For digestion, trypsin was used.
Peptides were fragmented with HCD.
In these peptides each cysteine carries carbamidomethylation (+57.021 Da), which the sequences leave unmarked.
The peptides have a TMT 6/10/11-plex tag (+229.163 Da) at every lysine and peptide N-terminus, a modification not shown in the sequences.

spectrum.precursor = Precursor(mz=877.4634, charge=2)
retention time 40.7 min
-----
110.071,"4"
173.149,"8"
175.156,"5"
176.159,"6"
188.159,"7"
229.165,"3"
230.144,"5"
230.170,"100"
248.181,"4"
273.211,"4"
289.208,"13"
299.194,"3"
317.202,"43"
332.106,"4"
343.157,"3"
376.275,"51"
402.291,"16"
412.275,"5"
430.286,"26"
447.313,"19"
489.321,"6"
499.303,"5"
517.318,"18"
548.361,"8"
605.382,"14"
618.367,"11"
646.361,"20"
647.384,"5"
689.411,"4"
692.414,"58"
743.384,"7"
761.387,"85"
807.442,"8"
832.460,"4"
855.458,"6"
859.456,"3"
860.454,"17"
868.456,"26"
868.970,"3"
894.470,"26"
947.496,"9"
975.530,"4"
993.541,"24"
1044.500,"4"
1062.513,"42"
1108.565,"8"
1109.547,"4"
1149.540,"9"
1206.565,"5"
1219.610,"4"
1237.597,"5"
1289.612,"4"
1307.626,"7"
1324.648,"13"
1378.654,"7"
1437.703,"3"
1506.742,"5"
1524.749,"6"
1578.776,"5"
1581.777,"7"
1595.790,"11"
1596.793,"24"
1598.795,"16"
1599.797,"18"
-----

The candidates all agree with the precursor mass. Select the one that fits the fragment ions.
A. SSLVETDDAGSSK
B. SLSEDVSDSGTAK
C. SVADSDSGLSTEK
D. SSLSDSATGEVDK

The answer is B. The matched b and y ions number 6 for A, 22 for B, 4 for C and 6 for D.

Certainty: 99%
Peak annotations: 230.170 is intact tag | 289.208 is a1 | 317.202 is b1 | 332.106 is internal SED | 376.275 is y1 | 402.291 is a2 | 412.275 is b2-H2O | 430.286 is b2 | 447.313 is y2 | 489.321 is a3 | 499.303 is b3-H2O | 517.318 is b3 | 548.361 is y3 | 605.382 is y4 | 618.367 is a4 | 646.361 is b4 | 692.414 is y5 | 743.384 is b5-H2O | 761.387 is b5 | 807.442 is y6 | 832.460 is a6 | 860.454 is b6 | 868.456 is prec-H2O^2 | 894.470 is y7 | 947.496 is b7 | 975.530 is y8-H2O | 993.541 is y8 | 1044.500 is b8-H2O | 1062.513 is b8 | 1108.565 is y9 | 1149.540 is b9 | 1206.565 is b10 | 1219.610 is y10-H2O | 1289.612 is b11-H2O | 1307.626 is b11 | 1324.648 is y11 | 1378.654 is b12